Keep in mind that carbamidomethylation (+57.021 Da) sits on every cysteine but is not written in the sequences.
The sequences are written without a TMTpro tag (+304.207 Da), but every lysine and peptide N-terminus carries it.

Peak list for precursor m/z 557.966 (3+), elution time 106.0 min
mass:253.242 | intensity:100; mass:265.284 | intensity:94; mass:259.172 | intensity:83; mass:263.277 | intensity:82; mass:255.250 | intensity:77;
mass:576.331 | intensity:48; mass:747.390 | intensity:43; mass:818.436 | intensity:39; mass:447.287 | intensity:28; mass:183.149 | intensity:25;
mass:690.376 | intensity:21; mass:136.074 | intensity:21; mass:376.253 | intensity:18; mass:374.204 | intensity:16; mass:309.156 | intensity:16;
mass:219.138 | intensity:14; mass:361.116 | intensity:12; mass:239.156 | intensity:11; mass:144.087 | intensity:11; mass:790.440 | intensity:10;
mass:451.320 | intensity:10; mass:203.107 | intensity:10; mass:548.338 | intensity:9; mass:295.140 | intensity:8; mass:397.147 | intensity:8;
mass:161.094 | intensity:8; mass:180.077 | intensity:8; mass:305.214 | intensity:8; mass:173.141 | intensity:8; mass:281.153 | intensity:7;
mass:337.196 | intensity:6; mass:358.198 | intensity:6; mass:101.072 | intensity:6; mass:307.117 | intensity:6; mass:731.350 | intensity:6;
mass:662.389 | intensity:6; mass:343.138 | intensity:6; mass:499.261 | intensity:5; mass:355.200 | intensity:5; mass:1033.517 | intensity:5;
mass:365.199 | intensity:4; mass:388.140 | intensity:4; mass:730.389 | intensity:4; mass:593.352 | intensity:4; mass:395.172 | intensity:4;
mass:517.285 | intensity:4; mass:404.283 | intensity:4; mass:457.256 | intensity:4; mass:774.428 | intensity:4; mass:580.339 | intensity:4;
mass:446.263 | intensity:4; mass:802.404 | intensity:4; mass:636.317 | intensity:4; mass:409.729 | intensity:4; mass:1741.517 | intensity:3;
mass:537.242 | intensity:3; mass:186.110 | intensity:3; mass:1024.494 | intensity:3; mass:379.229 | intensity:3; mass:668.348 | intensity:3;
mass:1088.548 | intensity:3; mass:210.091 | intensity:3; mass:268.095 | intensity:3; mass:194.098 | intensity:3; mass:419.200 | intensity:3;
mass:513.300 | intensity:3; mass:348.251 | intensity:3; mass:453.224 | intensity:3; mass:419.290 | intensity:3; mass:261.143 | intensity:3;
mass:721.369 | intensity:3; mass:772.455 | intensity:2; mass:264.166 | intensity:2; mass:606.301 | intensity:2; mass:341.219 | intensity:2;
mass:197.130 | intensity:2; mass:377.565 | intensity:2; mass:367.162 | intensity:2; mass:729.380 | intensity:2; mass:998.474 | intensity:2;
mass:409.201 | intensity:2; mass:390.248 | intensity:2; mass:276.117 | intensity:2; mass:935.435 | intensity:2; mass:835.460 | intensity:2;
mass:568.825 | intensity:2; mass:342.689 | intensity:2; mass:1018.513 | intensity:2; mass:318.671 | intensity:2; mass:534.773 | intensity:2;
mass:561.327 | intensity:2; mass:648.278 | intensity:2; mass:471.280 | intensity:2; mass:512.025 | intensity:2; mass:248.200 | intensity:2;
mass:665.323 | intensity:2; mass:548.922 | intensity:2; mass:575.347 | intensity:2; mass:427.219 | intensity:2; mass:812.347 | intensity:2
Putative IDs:
#1 AAENGAQSAPLPLE | 99%
Modifications: only the fixed ones | Theoretical neutral mass: 1670.8800 Da | Backbone bonds with an ion: 10 of 13 | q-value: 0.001
Matched peaks:
261.14,y(2)
358.20,y(3)
471.28,y(4)
376.25,b(1)
447.29,b(2)
576.33,b(3)
690.38,b(4)
747.39,b(5)
818.44,b(6)
1033.52,b(8)
729.38,b(5)-H2O
348.25,a(1)
419.29,a(2)
548.34,a(3)
790.44,a(6)
101.07,immonium Q
305.21,cleaved tag

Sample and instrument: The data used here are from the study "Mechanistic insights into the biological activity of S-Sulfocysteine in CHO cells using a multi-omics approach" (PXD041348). Sampled organism(s): Cricetulus griseus. The sample: run type: fraction series; strain: CHO-K1 GS; material: cells; extract: tryptic peptides, high pH reversed-phase fraction; fraction: fraction 1. Peptides were produced with trypsin as the protease. The spectra were recorded on timsTOF Pro.